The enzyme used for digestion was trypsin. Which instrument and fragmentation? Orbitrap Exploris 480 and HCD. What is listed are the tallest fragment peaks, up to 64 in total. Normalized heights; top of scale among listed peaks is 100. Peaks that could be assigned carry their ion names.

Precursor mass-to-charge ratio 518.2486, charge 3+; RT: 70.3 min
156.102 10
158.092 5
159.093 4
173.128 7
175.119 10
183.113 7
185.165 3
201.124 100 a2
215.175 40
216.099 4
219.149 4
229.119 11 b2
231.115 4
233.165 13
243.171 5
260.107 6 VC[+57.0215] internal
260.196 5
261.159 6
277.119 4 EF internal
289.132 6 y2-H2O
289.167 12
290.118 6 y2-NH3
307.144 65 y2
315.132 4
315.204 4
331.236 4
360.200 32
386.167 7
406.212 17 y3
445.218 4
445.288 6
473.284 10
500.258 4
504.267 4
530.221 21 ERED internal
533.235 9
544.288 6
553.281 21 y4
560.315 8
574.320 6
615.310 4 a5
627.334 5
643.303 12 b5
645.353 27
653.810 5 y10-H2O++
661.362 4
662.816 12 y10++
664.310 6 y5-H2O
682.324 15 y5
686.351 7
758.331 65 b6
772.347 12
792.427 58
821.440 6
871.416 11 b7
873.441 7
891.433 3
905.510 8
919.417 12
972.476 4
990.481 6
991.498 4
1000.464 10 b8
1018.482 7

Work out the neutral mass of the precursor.
1551.724 Da, found by subtracting 1.00728 from the m/z and multiplying the difference by 3.

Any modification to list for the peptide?
Yes, it bears carbamidomethylation on C11.

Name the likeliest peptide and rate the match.
DIEREDIEFVC[+57.0215]K
Confidence: very high